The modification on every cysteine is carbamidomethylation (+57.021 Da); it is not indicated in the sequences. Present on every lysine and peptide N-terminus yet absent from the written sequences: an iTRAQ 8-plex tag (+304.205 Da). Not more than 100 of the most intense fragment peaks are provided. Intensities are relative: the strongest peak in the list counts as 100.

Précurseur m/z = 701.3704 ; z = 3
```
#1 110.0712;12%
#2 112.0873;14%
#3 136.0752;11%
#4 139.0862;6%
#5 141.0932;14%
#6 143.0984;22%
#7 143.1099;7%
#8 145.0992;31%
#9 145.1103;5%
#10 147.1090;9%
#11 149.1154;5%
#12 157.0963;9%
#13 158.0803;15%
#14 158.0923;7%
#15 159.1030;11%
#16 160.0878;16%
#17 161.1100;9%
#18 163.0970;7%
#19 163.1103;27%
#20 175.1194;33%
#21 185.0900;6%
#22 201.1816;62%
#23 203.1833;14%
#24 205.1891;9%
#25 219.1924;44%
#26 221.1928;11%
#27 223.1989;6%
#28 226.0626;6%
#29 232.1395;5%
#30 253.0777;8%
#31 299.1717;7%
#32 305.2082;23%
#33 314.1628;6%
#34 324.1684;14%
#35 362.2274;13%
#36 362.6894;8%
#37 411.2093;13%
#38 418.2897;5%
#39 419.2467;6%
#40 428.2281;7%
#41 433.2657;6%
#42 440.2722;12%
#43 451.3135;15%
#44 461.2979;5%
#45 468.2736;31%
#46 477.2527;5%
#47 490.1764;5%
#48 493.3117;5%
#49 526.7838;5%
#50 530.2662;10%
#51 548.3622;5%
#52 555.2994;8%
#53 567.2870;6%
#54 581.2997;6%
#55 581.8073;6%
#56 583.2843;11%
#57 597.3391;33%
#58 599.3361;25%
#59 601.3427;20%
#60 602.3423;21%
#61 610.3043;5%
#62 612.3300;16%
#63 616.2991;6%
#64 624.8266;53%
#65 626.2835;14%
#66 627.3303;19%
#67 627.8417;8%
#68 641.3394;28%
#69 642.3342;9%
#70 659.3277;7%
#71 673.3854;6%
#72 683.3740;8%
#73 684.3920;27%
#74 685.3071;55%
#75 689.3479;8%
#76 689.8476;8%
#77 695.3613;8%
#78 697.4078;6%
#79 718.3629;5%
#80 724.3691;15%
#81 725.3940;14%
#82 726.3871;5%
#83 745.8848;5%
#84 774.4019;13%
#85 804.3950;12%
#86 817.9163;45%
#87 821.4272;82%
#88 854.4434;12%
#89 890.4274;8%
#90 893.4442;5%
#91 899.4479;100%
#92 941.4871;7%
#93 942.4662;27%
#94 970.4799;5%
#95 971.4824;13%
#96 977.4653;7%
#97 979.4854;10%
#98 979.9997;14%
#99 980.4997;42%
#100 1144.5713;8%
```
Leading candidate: YSGIESPSRPPPPGGSGR
Confidence: firm, 99%
Mods: only the fixed ones
Formula: C84[13C]7H144N27[15N]O29
Monoisotopic mass: 2101.0859 Da
Mass error: +1.6 ppm
Backbone bonds with an ion: 13 of 17
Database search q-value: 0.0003
Source protein: Nidogen-2 (C7M84_021317, A0A423S9W3)
Location: 219-236
Taxon: Penaeus vannamei
Ions assigned:
112.0873	imm R-NH3
136.0752	imm Y
158.0923	y1-NH3
160.0878	y3^2
175.1194	y1
232.1395	y2
314.1628	y7^2
362.6894	y8^2
411.2093	y9^2
468.2736	b1
530.2662	y6
555.2994	b2
581.2997	y12^2
610.3043	y7-NH3
612.3300	b3
624.8266	y13^2
627.3303	y7
641.3394	b9^2
689.3479	y14^2
689.8476	y14^2 13C
695.3613	precursor-H2O^3
724.3691	y8
745.8848	y15^2
774.4019	y16^2
804.3950	y9-NH3
817.9163	y17^2
821.4272	y9
854.4434	b5
941.4871	b6
1144.5713	y12-NH3

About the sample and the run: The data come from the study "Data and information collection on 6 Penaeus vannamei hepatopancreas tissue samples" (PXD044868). Sample origin: Penaeus vannamei. Sample conditions: material: hepatopancreas; treatment: white spot syndrome virus infection; time: 12 h post infection. Digested with trypsin. Recorded on Q Exactive HF.